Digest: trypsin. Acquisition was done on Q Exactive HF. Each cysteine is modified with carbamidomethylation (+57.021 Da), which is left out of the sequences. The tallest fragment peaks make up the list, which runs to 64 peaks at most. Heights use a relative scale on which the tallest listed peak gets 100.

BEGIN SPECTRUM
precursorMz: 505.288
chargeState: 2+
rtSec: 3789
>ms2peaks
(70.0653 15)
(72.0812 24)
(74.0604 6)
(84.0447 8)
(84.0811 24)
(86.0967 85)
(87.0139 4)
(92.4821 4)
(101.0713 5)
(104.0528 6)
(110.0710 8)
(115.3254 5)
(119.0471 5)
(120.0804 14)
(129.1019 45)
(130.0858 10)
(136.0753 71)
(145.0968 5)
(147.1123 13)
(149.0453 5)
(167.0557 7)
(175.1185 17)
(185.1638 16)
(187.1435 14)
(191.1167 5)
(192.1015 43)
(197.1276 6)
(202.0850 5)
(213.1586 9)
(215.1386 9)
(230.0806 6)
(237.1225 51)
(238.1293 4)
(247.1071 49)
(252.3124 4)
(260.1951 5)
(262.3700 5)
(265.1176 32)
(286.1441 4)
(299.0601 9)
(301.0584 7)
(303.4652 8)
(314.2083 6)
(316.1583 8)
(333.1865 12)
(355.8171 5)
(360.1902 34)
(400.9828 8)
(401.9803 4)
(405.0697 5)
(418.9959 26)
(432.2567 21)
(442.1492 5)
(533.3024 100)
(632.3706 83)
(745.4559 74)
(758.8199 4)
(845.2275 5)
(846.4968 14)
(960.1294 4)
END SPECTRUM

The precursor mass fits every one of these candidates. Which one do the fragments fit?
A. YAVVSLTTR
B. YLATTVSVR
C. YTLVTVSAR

Candidate C: YTLVTVSAR. Matched b and y ions stand at 2 for A, 2 for B and 8 for C.

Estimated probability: 0.99
Peaks accounted for:
imm. V	72.0812
imm. T	74.0604
imm. L/I	86.0967
imm. Y	136.0753
y1	175.1185
internal-LV-CO	185.1638
internal-TL-CO	187.1435
internal-TL-H2O	197.1276
internal-LV	213.1586
internal-TL	215.1386
a2	237.1225
b2-H2O	247.1071
b2	265.1176
internal-TLV	314.2083
y3-NH3	316.1583
y3	333.1865
b3-H2O	360.1902
y4	432.2567
y5	533.3024
y6	632.3706
y7	745.4559
y8	846.4968